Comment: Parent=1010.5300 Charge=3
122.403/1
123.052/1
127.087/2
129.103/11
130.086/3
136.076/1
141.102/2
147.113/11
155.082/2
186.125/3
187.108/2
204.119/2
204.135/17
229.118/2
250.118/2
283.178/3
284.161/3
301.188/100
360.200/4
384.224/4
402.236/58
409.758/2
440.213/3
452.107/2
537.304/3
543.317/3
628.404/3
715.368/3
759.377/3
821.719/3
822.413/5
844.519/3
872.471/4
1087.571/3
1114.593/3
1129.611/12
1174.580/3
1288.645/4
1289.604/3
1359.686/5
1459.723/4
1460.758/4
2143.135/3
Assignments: [(127.087, "internal GP-28"), (129.103, "y1-18"), (130.086, "y1-17"), (147.113, "y1"), (155.082, "internal GP"), (186.125, "y2-18"), (187.108, "y2-17"), (204.135, "y2"), (283.178, "y3-18"), (284.161, "b3-18"), (301.188, "y3"), (384.224, "y4-18"), (402.236, "y4"), (628.404, "y6"), (1087.571, "y10"), (1129.611, "b11"), (1288.645, "y12"), (1359.686, "y13")]
Peptide matches:
- TSLLGDSKDVLGPSTVVANSDESQLLTPGK as its M+1 isotope, 0.90
Mods: none; Chemical formula: C129H218N34O49; Protein's organism: Homo sapiens; Measured neutral mass: 3028.568 Da (M+1 peak)

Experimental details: This sample is of Homo sapiens origin. The digest was prepared with trypsin. Spectra were acquired by HCD fragmentation.